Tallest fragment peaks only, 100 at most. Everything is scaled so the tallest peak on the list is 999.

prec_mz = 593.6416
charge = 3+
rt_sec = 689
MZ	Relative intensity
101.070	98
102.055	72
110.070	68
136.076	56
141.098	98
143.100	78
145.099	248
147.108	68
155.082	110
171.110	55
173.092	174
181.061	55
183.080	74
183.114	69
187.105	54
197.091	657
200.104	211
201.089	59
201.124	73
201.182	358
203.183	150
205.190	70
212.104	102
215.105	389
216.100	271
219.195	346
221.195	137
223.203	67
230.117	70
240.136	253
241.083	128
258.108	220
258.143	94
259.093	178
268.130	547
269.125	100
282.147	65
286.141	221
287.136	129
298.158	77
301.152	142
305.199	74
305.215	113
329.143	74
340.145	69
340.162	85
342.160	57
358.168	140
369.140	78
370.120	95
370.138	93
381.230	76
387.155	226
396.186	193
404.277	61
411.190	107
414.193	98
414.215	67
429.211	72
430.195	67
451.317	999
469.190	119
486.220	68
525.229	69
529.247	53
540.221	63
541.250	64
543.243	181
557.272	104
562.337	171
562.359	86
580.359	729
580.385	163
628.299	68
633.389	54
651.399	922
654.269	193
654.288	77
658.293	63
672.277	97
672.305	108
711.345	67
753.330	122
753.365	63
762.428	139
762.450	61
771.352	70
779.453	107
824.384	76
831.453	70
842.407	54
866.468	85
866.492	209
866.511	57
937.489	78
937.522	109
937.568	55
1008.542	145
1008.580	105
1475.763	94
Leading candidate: [+42.0106]-ATAQEEVAASQAEK[+304.2054]
Reliability: 99%
Molecular formula: C67[13C]7H123N20[15N]O29
Precursor mass error: +1.6 ppm
Intensity explained: 61%
Bond coverage: 12 of 13
Precursor neutral mass: 1777.903 Da
Peak labels:
451.317: y1
580.359: y2
651.399: y3
779.453: y4
866.492: y5
937.522: y6
1008.580: y7
215.105: b2
286.141: b3
414.193: b4
543.243: b5
672.277: b6
771.352: b7
562.359: y2-18
633.389: y3-18
762.428: y4-17
381.230: y4-18^2+
1475.763: y11-18
197.091: b2-18
268.130: b3-18
396.186: b4-18
525.229: b5-18
654.269: b6-18
753.330: b7-18
824.384: b8-18
187.105: a2
258.143: a3
155.082: internal-TA-18
173.092: internal-TA
200.104: internal-AQ
201.089: internal-AE
216.100: internal-SQ
241.083: internal-EE-18
258.108: internal-QE
259.093: internal-EE
269.125: internal-ASQ-18
287.136: internal-ASQ
301.152: internal-TAQ
329.143: internal-AQE
430.195: internal-TAQE
486.220: internal-QEEV
101.070: immonium Q
102.055: immonium E
305.215: cleaved tag

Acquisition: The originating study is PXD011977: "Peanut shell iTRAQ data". The biological source of the sample is Arachis hypogaea. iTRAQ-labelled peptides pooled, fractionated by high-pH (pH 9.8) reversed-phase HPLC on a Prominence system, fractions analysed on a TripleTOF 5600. Experimental condition: run type: fraction series; material: shell; extract: high-pH reversed-phase peptide fraction; itraq channels: mixed treatment conditions. Peptides were produced with trypsin as the protease. The mass spectrometer used for acquisition was TripleTOF 5600.